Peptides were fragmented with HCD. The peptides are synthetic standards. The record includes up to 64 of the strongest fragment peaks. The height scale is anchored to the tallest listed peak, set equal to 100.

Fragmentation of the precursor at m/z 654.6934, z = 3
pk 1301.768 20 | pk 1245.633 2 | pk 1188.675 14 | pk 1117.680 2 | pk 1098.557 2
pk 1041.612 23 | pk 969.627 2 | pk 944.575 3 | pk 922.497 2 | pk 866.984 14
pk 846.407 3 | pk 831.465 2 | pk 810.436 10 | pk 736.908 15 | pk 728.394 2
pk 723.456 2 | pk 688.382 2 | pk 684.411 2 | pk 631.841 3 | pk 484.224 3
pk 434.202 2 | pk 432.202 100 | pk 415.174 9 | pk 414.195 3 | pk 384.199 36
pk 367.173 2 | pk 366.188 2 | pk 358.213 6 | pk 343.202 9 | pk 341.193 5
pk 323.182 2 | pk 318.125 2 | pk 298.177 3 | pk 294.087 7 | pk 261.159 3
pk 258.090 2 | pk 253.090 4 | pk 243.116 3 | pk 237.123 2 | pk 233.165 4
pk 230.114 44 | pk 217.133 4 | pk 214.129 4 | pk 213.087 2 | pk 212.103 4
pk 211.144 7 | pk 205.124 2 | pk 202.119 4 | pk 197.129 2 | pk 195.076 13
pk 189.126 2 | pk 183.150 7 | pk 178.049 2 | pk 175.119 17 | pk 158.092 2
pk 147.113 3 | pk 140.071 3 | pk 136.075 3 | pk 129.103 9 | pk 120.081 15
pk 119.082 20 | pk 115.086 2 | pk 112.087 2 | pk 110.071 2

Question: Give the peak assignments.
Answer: 175.119 is y(1) | 432.202 is y(3) | 367.173 is y(6)(2+) | 846.407 is y(7) | 631.841 is y(10)(2+) | 688.382 is y(11)(2+) | 736.908 is y(12)(2+) | 810.436 is y(13)(2+) | 866.984 is y(14)(2+) | 230.114 is b(2) | 343.202 is b(3) | 158.092 is y(1)-NH3 | 318.125 is y(2)-NH3 | 414.195 is y(3)-H2O | 415.174 is y(3)-NH3 | 1245.633 is y(10)-NH3 | 728.394 is y(12)-NH3(2+) | 922.497 is y(15)-NH3(2+) | 212.103 is b(2)-H2O | 213.087 is b(2)-NH3 | 202.119 is a(2) | 183.150 is internal PL-CO | 211.144 is internal PL | 233.165 is internal LF-CO | 258.090 is internal PC[Carbamidomethyl] | 261.159 is internal LF | 358.213 is internal LFP | 112.087 is imm(R-NH3) | 120.081 is imm(F)

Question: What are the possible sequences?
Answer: TQLFPLFIRLVSDPC[Carbamidomethyl]R
Confidence in the match: 99%
Other contenders: nothing close